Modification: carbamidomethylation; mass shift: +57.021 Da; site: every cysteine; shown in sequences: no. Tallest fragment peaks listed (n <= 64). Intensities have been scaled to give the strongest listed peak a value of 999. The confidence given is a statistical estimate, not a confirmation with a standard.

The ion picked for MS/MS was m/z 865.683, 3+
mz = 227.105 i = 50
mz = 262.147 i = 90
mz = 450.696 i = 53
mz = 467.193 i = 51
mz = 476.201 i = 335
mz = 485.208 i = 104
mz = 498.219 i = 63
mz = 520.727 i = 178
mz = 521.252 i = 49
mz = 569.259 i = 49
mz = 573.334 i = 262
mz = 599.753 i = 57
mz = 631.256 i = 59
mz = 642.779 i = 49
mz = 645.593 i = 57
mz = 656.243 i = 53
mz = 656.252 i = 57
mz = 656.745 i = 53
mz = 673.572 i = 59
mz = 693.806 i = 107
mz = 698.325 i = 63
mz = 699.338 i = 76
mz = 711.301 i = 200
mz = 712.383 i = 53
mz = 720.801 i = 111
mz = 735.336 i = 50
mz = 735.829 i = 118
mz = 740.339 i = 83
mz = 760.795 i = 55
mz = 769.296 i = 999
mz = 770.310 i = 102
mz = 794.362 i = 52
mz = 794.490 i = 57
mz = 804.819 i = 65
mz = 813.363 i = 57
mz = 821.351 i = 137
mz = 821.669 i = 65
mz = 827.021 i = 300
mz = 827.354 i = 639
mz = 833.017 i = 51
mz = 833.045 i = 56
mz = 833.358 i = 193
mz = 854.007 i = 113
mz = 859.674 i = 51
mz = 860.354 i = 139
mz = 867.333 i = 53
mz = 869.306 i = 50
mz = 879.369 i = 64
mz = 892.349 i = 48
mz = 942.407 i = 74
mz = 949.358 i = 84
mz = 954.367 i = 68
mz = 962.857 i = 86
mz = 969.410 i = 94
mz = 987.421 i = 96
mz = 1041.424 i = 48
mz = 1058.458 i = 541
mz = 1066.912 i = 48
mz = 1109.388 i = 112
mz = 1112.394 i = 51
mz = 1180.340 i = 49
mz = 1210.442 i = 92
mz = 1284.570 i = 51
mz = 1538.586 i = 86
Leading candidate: HTGMASIDSSAPETTS(ph)DSS(ph)PTLSR
Confidence in the match: 70%
Also possible: HTGMASIDSSAPETTSDS(ph)S(ph)PTLSR, 20%; HTGMASIDSSAPETT(ph)SDSS(ph)PTLSR, 5%
These differ only in where the modification sits.
Organism: Homo sapiens | Observed mass: 2594.027 Da
What each peak is under the best match:
227.105	internal PE
262.147	y2
450.696	b9^2+
485.208	b10-18^2+
498.219	b5
520.727	b11-18^2+
569.259	b12-18^2+
573.334	y5
642.779	b13^2+
656.243	y11^2+
656.745	y11^2+ isotope
698.325	b7
740.339	y6
760.795	y13-17^2+
769.296	y13^2+
804.819	y14^2+
813.363	b8
827.354	y7
833.017	precursor-98^3+
859.674	precursor-18^3+
879.369	b18-98^2+
942.407	y8
949.358	y17^2+
962.857	b19-98^2+
969.410	b10-18
987.421	b10
1058.458	b11
1109.388	y9
1210.442	y10
1284.570	b13

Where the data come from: Sample species: Homo sapiens. The sample: strain: HEK293T; material: cell lysate; extract: TiO2 phosphopeptide enrichment; genotype: GFP only (control). The protein sample was treated with trypsin for digestion.